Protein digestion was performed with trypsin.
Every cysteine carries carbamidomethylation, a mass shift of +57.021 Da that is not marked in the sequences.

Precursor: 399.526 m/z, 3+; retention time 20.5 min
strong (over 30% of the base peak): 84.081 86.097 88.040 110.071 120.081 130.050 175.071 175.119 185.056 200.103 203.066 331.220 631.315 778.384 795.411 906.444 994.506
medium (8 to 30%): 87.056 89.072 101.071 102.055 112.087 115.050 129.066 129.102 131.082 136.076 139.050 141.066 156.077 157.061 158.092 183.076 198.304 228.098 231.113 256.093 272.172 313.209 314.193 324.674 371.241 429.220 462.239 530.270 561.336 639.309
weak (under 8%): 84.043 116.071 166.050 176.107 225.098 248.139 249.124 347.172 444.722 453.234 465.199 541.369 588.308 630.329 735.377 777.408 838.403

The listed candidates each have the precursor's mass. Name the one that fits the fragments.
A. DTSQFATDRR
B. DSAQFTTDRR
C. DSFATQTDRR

The answer is DSAQFTTDRR, option B. How many b and y ions does each candidate match? 2 for A, 7 for B and 4 for C.

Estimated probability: 0.99
Interpreted peaks: 175.119 -> y1, 331.220 -> y2, 324.674 -> y5++, 795.411 -> y6, 462.239 -> y7++, 994.506 -> y8, 203.066 -> b2, 158.092 -> y1-NH3, 313.209 -> y2-H2O, 314.193 -> y2-NH3, 429.220 -> y3-NH3, 530.270 -> y4-NH3, 630.329 -> y5-H2O, 631.315 -> y5-NH3, 778.384 -> y6-NH3, 906.444 -> y7-NH3, 453.234 -> y7-H2O++, 185.056 -> b2-H2O, 256.093 -> b3-H2O, 88.040 -> a1, 175.071 -> a2, 200.103 -> internal AQ, 231.113 -> internal FT-H2O, 249.124 -> internal FT, 347.172 -> internal AQF, 465.199 -> internal FTTD, 84.043 -> immonium Q-NH3, 101.071 -> immonium Q, 112.087 -> immonium R-NH3, 120.081 -> immonium F